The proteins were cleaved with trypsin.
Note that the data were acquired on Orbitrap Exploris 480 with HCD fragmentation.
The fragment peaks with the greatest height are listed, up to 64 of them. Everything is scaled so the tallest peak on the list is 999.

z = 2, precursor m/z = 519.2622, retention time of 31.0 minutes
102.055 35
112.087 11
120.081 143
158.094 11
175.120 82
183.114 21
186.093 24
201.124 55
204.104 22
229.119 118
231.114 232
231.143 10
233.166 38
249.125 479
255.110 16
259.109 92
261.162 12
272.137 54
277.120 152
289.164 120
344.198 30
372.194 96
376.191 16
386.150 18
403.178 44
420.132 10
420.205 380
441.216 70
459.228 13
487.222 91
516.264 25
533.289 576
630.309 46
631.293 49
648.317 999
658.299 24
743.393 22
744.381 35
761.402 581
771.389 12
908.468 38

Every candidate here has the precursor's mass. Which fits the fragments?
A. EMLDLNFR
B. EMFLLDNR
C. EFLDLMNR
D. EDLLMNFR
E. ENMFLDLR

The answer is C. A count of matched b and y ions gives 2 for A, 3 for B, 8 for C, 2 for D and 2 for E.

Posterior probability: 0.99
Fragment ions: a1 102.055; immonium R-17 112.087; immonium F 120.081; y1-17 158.094; y1 175.120; int LD-28 201.124; int LD 229.119; int FL-28 233.166; a2 249.125; b2-18 259.109; int FL 261.162; y2-17 272.137; b2 277.120; y2 289.164; b3-18 372.194; int FLD 376.191; y3-17 403.178; y3 420.205; b4-18 487.222; y4-17 516.264; y4 533.289; y5-18 630.309; y5-17 631.293; y5 648.317; y6-18 743.393; y6-17 744.381; y6 761.402; y7 908.468